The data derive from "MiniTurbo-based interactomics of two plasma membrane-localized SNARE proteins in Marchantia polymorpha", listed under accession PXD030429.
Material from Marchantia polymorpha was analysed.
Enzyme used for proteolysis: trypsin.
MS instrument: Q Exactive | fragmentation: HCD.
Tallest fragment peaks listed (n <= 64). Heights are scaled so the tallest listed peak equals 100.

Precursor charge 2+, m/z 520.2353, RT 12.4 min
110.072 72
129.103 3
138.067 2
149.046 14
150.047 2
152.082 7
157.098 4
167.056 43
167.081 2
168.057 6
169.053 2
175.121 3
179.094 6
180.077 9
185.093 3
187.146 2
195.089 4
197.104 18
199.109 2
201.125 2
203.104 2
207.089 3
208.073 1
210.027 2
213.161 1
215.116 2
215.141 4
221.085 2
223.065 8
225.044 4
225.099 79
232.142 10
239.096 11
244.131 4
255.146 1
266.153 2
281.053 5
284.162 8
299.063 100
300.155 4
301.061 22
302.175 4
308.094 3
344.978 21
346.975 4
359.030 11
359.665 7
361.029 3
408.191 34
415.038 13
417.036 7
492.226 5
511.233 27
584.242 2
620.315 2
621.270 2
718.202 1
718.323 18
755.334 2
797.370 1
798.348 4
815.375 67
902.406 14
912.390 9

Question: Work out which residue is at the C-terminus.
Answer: R (arginine).

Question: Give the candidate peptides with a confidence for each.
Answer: {"HSPPEMEGR": "firm, 99%"}

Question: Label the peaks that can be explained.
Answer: Imm-H at 110.072, internal SP-CO at 157.098, internal SP-H2O at 167.081, y1 at 175.121, internal SP at 185.093, a2 at 197.104, b2-H2O at 207.089, y2-NH3 at 215.116, b2 at 225.099, y2 at 232.142, y6 2+ at 359.665, y7 2+ at 408.191, y4 at 492.226, precursor-H2O 2+ at 511.233, internal PPEME at 584.242, y5 at 621.270, y6 at 718.323, y7-H2O at 797.370, y7-NH3 at 798.348, y7 at 815.375, y8 at 902.406